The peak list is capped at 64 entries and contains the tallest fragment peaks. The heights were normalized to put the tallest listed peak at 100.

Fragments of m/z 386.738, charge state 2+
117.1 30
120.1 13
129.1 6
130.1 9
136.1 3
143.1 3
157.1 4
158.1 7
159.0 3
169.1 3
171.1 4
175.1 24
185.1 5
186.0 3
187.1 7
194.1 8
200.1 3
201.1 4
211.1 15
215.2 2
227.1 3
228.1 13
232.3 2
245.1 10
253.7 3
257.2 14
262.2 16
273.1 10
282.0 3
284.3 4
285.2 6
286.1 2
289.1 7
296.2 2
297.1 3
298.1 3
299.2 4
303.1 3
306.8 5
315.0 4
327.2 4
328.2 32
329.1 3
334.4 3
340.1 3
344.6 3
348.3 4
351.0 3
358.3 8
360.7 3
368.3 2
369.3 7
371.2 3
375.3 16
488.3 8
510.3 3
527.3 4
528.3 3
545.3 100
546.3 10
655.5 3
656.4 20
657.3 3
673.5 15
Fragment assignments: 175.1 y1, 200.1 a2, 211.1 b2-NH3, 228.1 b2, 245.1 y2-NH3, 257.2 a3, 262.2 y2, 285.2 b3, 328.2 y6-H2O++, 358.3 y3-NH3, 375.3 y3, 488.3 y4, 545.3 y5, 546.3 y5 isotope, 655.5 y6-H2O, 656.4 y6-NH3, 657.3 y6-NH3 isotope, 673.5 y6
Call: VQGLLSR, probability 0.99
Monoisotopic mass: 771.4603 Da; Cleavages seen: 6 of 6; From protein: histidine kinase (HKX05_17620, A0A7Y7QUV3); Measured neutral mass: 771.461 Da; Residues whose order the peaks leave open: none

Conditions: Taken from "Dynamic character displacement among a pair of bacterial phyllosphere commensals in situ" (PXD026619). The study covers Rhizobium sp. Leaf68 and Sphingomonas sp. Leaf257. The protein sample was treated with trypsin for digestion. The peptide ions were fragmented by HCD; the mass spectrometer was Orbitrap Fusion. Fragment masses are of low resolution, good to about 0.5 m/z.